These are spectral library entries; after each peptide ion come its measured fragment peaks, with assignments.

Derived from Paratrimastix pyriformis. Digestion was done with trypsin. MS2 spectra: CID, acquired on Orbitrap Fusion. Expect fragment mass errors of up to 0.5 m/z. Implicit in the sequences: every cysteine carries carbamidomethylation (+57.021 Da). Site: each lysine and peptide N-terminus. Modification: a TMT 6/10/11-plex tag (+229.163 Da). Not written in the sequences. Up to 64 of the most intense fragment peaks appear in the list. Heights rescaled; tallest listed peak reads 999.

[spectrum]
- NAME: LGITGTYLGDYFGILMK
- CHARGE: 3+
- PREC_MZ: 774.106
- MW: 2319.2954
230.34 (13)
313.29 (11)
376.25 (254) (y1)
377.14 (42) (y1 13C)
489.32 (32) (y2-H2O)
506.13 (11)
507.27 (566) (y2)
508.27 (117) (y2 13C)
509.20 (21)
513.34 (31) (b3)
514.71 (13)
524.96 (30) (b8++)
602.33 (26)
610.89 (27) (b10++)
611.58 (16)
614.33 (16)
620.44 (260) (y3)
621.44 (79) (y3 13C)
622.53 (14)
678.25 (24)
679.34 (12)
683.58 (14)
692.59 (181) (b11++)
713.61 (10)
733.52 (23) (y4)
734.35 (16)
738.24 (15)
744.49 (14)
752.07 (17)
757.14 (16)
761.77 (10)
762.92 (13)
766.22 (35)
785.63 (37) (b13-H2O++)
790.48 (97) (y5)
791.50 (58) (y5 13C)
794.27 (94) (b13++)
795.02 (248)
828.46 (11)
837.21 (44)
842.44 (11)
851.42 (999) (b14++)
898.98 (15)
907.91 (960) (b15++)
909.39 (22)
935.43 (28) (b7)
936.60 (19) (b7 13C)
937.54 (31) (y6)
938.29 (24)
939.10 (12)
973.36 (290) (b16++)
974.28 (44)
1048.67 (29) (b8)
1049.66 (16) (b8 13C)
1220.88 (41)
1221.87 (29)
1383.79 (23) (b11)
1384.87 (40)
1531.93 (16)
1587.98 (11)
1588.94 (24)
Conf.: 0.99

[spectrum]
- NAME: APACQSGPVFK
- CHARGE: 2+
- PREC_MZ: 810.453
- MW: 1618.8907
230.27 (75)
273.29 (98) (a1)
300.57 (16)
301.34 (250) (b1)
329.19 (32)
376.35 (208) (y1)
398.31 (22) (b2)
441.54 (32) (a3)
457.23 (30)
469.33 (55) (b3)
523.34 (308) (y2)
524.40 (21) (y2 13C)
544.14 (23)
567.45 (18)
576.31 (24) (y8++)
601.36 (47) (a4)
622.38 (22) (y3)
629.29 (73) (b4)
646.32 (22)
651.61 (44)
660.37 (398) (y10++)
719.55 (296) (y4)
729.35 (32)
731.23 (18)
733.25 (26)
757.42 (137) (b5)
765.01 (32)
776.61 (372) (y5)
787.40 (16)
792.70 (16)
795.36 (18)
797.33 (24)
801.72 (166) (p-H2O++)
816.42 (19)
844.38 (103) (b6)
845.68 (25) (y6-H2O)
862.69 (17)
863.53 (300) (y6)
864.65 (21) (y6 13C)
901.49 (137) (b7)
944.44 (33)
973.62 (21) (y7-H2O)
974.65 (62) (y7-NH3)
991.66 (102) (y7)
1069.70 (54) (a9)
1097.61 (163) (b9)
1098.59 (33) (b9 13C)
1151.83 (108) (y8)
1216.72 (25) (a10)
1222.84 (38) (y9)
1244.86 (154) (b10)
1262.78 (27)
1301.78 (18) (y10-H2O)
1302.82 (18)
1319.91 (999) (y10)
1321.72 (23)
1390.87 (119)
1391.89 (17)
1444.88 (16)
1461.89 (225)
1462.91 (141)
1464.92 (64)
1465.94 (179)
1466.99 (21)
Conf.: 0.99

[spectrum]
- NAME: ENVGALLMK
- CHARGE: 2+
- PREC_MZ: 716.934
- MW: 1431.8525
230.27 (194)
331.32 (122) (a1)
359.26 (286) (b1)
376.33 (348) (y1)
445.34 (57) (a2)
456.26 (34) (b2-NH3)
472.25 (33)
473.24 (410) (b2)
474.25 (40) (b2 13C)
477.36 (27)
507.31 (492) (y2)
508.36 (27) (y2 13C)
544.34 (340) (a3)
545.41 (26)
572.41 (501) (b3)
585.32 (28)
620.36 (443) (y3)
621.22 (32) (y3 13C)
622.12 (33)
622.94 (27)
629.43 (244) (b4)
637.96 (72)
639.61 (40)
643.26 (26)
672.48 (76) (a5)
678.67 (30)
680.45 (42)
682.40 (26) (b5-H2O)
683.69 (33)
693.90 (52)
694.78 (35)
699.02 (58)
700.33 (429) (b5)
701.46 (72) (b5 13C)
704.75 (30)
708.23 (824) (p-H2O++)
709.49 (37)
732.49 (52)
733.56 (348) (y4)
736.55 (40)
756.42 (30)
785.46 (49)
792.43 (37)
793.56 (26)
804.63 (141) (y5)
812.72 (33)
813.51 (441) (b6)
843.43 (36)
861.68 (999) (y6)
898.74 (26)
926.70 (531) (b7)
942.47 (25)
960.70 (285) (y7)
961.79 (35) (y7 13C)
1057.76 (311) (b8)
1074.75 (460) (y8)
1075.89 (128) (y8 13C)
1185.82 (26)
1203.82 (184)
1257.84 (63)
1274.93 (608)
1275.98 (603)
1277.86 (160)
1279.04 (334)
Conf.: 0.99

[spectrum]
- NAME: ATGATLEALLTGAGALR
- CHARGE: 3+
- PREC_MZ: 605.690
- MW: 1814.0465
288.30 (76) (y2)
359.36 (232) (y3)
370.85 (42)
376.24 (55)
409.11 (48)
416.29 (372) (y4)
417.27 (55) (y4 13C)
437.42 (206) (b7++)
472.79 (535) (b8++)
473.62 (40)
487.27 (240) (y5)
493.59 (43)
499.37 (264)
500.36 (108)
525.32 (37)
526.33 (37) (y6-H2O)
528.43 (58)
529.34 (842) (b9++)
530.08 (49)
531.89 (43)
540.44 (49)
544.34 (904) (y6)
552.45 (56)
561.38 (55)
579.16 (56)
583.78 (44)
585.78 (599) (b10++)
586.57 (140)
587.74 (90)
593.74 (121)
595.94 (47)
596.71 (157)
597.48 (66)
599.63 (159) (p-H2O+++)
614.28 (105)
627.52 (54)
630.99 (41)
636.40 (999) (b11++)
645.25 (350) (y7)
646.22 (36) (y7 13C)
655.87 (620) (b12-H2O++)
656.76 (38)
657.64 (44)
664.92 (85) (b12++)
671.29 (35)
672.40 (41)
680.21 (39)
700.38 (505) (b13++)
701.48 (41)
719.89 (46)
728.96 (326) (b14++)
740.30 (91)
758.39 (190) (y8)
764.44 (230) (b15++)
765.40 (47)
816.41 (92)
817.47 (141)
818.58 (49)
821.01 (119) (b16++)
871.98 (41)
873.38 (75) (b7)
944.43 (101) (b8)
997.50 (37)
1057.58 (52) (b9)
Conf.: 0.99

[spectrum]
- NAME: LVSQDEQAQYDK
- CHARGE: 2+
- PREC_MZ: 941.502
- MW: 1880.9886
315.30 (68) (a1)
343.35 (271) (b1)
376.37 (781) (y1)
377.29 (57) (y1 13C)
414.41 (54) (a2)
442.36 (335) (b2)
491.26 (157) (y2 or y6++)
529.38 (147) (b3)
546.40 (35)
612.50 (37)
629.45 (46) (a4)
639.32 (40) (b4-H2O)
654.37 (239) (y3)
657.41 (155) (b4)
675.44 (42)
764.38 (52) (y4-H2O)
765.37 (36)
772.48 (983) (b5)
773.96 (73)
782.46 (201) (y4)
853.50 (384) (y5)
854.38 (47) (y5 13C)
863.97 (113)
873.67 (44)
901.53 (300) (b6)
902.66 (44) (b6 13C)
918.62 (84)
924.29 (43)
932.86 (691) (p-H2O++)
963.58 (49) (y6-H2O)
964.53 (126) (y6-NH3)
981.55 (173) (y6)
1029.65 (354) (b7)
1092.62 (155) (y7-H2O)
1100.62 (235) (b8)
1110.68 (839) (y7)
1111.98 (99)
1200.80 (35)
1207.64 (41) (y8-H2O)
1208.67 (39)
1225.78 (253) (y8)
1228.79 (301) (b9)
1335.88 (37)
1353.79 (111) (y9)
1391.90 (150) (b10)
1422.75 (39) (y10-H2O)
1440.82 (641) (y10)
1441.87 (49) (y10 13C)
1488.81 (39) (b11-H2O)
1506.84 (999) (b11)
1507.74 (163) (b11 13C)
1508.69 (49)
1524.78 (90)
1539.87 (384) (y11)
1540.64 (51)
1653.02 (136)
1708.03 (38)
1710.06 (89)
1724.02 (64)
1724.93 (154)
1725.85 (93)
1726.98 (392)
1727.97 (151)
1729.39 (34)
Conf.: 0.99

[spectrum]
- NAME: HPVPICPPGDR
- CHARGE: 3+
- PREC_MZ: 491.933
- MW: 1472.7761
183.19 (14)
211.23 (14)
268.26 (102)
271.22 (13)
282.29 (58) (b3++)
351.22 (28) (y6++)
367.25 (35) (b1)
371.16 (24)
387.15 (29) (b5++)
444.30 (11)
456.36 (999) (y8++)
457.51 (25)
458.77 (21)
459.76 (54)
465.13 (11)
467.36 (89) (b6++)
470.56 (13)
535.43 (10)
541.26 (72) (y5)
542.34 (12) (y5 13C)
554.55 (14)
562.25 (18)
563.32 (442) (b3)
564.33 (74)
701.22 (40) (y6)
911.68 (66) (y8)
Conf.: 0.99